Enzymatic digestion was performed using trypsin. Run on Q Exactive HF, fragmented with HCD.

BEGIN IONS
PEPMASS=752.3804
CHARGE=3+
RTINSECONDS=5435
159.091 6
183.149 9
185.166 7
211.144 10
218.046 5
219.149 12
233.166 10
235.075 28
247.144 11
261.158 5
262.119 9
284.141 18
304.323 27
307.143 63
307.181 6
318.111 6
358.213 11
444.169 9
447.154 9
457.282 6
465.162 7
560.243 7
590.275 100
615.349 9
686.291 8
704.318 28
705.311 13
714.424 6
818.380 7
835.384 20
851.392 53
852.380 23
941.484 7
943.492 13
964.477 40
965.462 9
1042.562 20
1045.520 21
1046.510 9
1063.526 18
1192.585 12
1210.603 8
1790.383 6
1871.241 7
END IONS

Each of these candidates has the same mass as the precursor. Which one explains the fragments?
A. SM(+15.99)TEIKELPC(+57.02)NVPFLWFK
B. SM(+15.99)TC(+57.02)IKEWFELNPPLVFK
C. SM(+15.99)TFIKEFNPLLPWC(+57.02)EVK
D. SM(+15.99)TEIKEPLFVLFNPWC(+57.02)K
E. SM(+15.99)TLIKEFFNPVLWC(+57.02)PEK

Choose D, SM(+15.99)TEIKEPLFVLFNPWC(+57.02)K. Matched fragment ions of the b and y series: 5 for A, 1 for B, 2 for C, 12 for D and 1 for E.

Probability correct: 99%
Interpreted peaks: 159.091 is immonium W; 183.149 is internal PL-CO; 211.144 is internal PL; 219.149 is internal FV-CO; 233.166 is internal LF-CO; 235.075 is b2; 247.144 is internal FV; 261.158 is internal LF; 262.119 is internal FN; 284.141 is internal PW; 307.143 is y2; 318.111 is b3-H2O; 358.213 is internal PLF; 444.169 is internal PWC(+57.02); 447.154 is b4-H2O; 457.282 is internal PLFV; 465.162 is b4; 560.243 is b5-H2O; 590.275 is y4; 704.318 is y5; 835.384 is b7; 851.392 is y6; 964.477 is y7; 1045.520 is b9; 1046.510 is y8-NH3; 1063.526 is y8; 1192.585 is b10; 1210.603 is y9